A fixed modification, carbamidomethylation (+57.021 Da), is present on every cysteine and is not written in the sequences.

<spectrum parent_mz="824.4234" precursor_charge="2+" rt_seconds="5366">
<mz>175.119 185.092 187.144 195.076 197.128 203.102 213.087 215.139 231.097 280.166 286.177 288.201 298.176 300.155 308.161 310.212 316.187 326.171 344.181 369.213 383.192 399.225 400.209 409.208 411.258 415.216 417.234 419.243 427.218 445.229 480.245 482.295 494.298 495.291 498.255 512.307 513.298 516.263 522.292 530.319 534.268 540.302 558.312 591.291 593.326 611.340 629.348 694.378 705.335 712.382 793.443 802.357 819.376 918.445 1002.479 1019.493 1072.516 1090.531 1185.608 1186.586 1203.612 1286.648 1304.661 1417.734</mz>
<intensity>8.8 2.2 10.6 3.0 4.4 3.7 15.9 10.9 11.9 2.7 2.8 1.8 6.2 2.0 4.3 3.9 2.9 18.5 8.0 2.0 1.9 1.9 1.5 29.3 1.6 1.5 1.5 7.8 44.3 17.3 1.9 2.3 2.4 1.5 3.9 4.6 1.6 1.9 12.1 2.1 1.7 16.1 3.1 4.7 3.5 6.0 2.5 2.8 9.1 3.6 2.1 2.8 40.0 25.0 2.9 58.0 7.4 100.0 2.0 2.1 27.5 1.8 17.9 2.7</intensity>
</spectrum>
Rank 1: ETLTIATVNNGDMIR (secure, 99%)
Modifications: none; Molecular formula: C68H118N20O25S; Calculated monoisotopic mass: 1646.8298 Da; Error: +1.5 ppm; Backbone bonds with an ion: 13 of 14; Neutral mass: 1646.832 Da; Cleavage: one end was not made by the enzyme; Order not shown by the fragments: E1-T2
Matched peaks:
175.12	y1
288.20	y2
419.24	y3
534.27	y4
591.29	y5
705.34	y6
819.38	y7
918.45	y8
1019.49	y9
1090.53	y10
1203.61	y11
1304.66	y12
1417.73	y13
231.10	b2
344.18	b3
445.23	b4
558.31	b5
629.35	b6
516.26	y4-H2O
802.36	y7-NH3
1072.52	y10-H2O
1185.61	y11-H2O
1186.59	y11-NH3
1286.65	y12-H2O
213.09	b2-H2O
326.17	b3-H2O
427.22	b4-H2O
540.30	b5-H2O
611.34	b6-H2O
712.38	b7-H2O
203.10	a2
316.19	a3
417.23	a4
530.32	a5
187.14	int(TL-CO)
197.13	int(TL-H2O)
215.14	int(TL)
286.18	int(TIA)

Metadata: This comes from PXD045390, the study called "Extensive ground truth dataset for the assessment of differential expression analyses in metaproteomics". Enzyme: trypsin. The instrument was Orbitrap Exploris 480, and the fragmentation method was HCD.